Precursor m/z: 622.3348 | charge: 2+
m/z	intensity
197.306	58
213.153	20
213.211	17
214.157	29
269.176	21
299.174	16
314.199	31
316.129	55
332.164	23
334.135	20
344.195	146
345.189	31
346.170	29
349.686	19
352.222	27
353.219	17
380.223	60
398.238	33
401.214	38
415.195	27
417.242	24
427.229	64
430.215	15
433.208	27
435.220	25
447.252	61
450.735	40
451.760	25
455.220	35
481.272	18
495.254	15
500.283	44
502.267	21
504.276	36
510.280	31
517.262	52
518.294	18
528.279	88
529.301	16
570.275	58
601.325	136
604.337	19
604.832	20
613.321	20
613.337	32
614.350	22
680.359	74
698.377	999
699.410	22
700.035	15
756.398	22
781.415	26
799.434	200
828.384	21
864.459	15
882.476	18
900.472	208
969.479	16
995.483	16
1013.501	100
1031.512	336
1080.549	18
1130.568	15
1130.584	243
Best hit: IVMTTPPGKDGK [almost certain, 99%]
Modified residues: none; Precursor mass error: -7.4 ppm; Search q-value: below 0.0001; Neutral mass: 1242.655 Da; Order taken from the database: K9-K12
Fragment assignments:
447.252 y4
504.276 y5 +G
601.325 y6 +P
698.377 y7 +P
349.686 y7²⁺
799.434 y8 +T
900.472 y9 +T
450.735 y9²⁺
1031.512 y10 +M
1130.584 y11 +V
344.195 b3 +IVM
680.359 y7-H2O
781.415 y8-H2O
882.476 y9-H2O
1013.501 y10-H2O
427.229 b4-H2O
528.279 b5-H2O
1080.549 b11-NH3
613.337 precursor-H2O²⁺
433.208 VMTT internal
455.220 PGKDG internal
495.254 PPGKD internal

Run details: Protein digestion was performed with trypsin.